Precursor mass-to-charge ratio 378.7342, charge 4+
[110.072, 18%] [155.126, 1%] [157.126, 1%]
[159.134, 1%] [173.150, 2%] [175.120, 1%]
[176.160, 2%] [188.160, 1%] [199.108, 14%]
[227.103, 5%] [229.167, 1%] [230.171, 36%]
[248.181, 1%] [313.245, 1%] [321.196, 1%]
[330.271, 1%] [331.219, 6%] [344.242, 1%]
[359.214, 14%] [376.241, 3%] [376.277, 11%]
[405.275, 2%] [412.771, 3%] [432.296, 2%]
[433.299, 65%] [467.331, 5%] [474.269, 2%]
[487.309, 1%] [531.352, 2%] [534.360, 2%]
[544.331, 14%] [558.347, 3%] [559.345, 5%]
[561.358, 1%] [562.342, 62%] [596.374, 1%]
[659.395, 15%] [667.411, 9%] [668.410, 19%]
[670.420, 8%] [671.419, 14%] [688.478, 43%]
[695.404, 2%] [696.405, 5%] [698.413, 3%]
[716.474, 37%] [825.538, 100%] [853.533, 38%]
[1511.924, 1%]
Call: [+229.1629]-EK[+229.1629]HPEGK[+229.1629]
Probability: 0.99
Modified residues: a TMT 6/10/11-plex tag on the N-terminus, a TMT 6/10/11-plex tag on K2 and a TMT 6/10/11-plex tag on K7
Monoisotopic mass: 1510.9076 Da
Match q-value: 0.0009
From protein: ATP-citrate synthase (Acly, Q91V92)
Interpreted peaks:
  110.072 imm(H)
  199.108 internal PE-CO
  227.103 internal PE
  230.171 tag ion
  321.196 y4-H2O^2
  331.219 a1
  359.214 b1
  376.277 y1
  433.299 y2
  544.331 y3-H2O
  562.342 y3
  659.395 y4
  688.478 a2
  716.474 b2
  825.538 a3
  853.533 b3
  1511.924 prec

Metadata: Source species: Mus musculus. Sample details: strain: C57BL/6J background; material: liver; tmt channels: wild type and ob/ob mouse livers. Digestion protease: trypsin. Run on Orbitrap Fusion Lumos. Processing: isotope clusters collapsed and converted to charge 1; other peaks left as measured.